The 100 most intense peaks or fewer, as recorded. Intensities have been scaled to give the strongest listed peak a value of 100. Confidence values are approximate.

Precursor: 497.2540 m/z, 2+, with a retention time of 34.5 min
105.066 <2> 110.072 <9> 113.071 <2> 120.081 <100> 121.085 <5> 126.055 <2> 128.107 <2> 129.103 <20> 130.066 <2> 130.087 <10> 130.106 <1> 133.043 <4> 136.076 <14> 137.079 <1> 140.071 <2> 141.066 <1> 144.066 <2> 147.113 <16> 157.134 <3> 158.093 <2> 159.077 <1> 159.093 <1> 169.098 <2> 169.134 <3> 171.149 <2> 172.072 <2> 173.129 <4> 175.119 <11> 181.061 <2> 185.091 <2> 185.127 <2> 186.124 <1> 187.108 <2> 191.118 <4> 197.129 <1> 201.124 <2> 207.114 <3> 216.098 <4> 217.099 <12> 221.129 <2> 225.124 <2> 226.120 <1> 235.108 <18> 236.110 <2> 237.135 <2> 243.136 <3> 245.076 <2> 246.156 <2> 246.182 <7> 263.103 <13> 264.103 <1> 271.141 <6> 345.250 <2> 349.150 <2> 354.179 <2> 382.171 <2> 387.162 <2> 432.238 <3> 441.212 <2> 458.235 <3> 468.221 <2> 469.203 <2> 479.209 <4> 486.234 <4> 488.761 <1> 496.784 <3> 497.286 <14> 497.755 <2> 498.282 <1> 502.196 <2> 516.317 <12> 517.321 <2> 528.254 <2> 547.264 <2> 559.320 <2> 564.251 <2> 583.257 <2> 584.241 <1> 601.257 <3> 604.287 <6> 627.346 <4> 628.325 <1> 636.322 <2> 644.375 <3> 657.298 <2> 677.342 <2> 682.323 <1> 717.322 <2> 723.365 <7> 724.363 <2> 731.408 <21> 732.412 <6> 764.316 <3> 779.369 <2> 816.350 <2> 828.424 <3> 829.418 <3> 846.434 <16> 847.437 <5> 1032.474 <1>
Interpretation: FDSQGNVVK (firm, 99%)
Formula: C43H68N12O15 | Intensity explained: 56% | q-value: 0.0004 | Taxon: Bombyx mori | Neutral mass: 992.493 Da | Residues the ladder does not order: G5-N6
Annotation: 120.081 [Imm-F], 731.408 [y7], 129.103 [y1-H2O], 235.108 [a2], 147.113 [y1], 846.434 [y8], 263.103 [b2], 516.317 [y5], 130.087 [y1-NH3], 246.182 [y2], 732.412 [y7 13C], 271.141 [internal-GNV], 121.085 [Imm-F 13C], 847.437 [y8 13C], 216.098 [internal-SQ], 627.346 [y6-NH3], 644.375 [y6], 828.424 [y8-H2O], 172.072 [internal-GN], 517.321 [y5 13C], 387.162 [internal-SQGN], 236.110 [a2 13C], 345.250 [y3], 130.106 [y1-H2O 13C]

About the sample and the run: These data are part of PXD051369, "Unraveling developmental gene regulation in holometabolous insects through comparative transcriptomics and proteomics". The sample was sourced from Bombyx mori. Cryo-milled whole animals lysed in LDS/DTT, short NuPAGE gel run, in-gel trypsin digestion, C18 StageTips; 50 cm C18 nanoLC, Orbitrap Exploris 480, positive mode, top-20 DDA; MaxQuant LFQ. Sample details: material: whole animal; time: pupa, day 3 post-pupation; stage: pupa. Peptides were generated by digestion with trypsin. Instrument: Orbitrap Exploris 480 (fragmentation by HCD).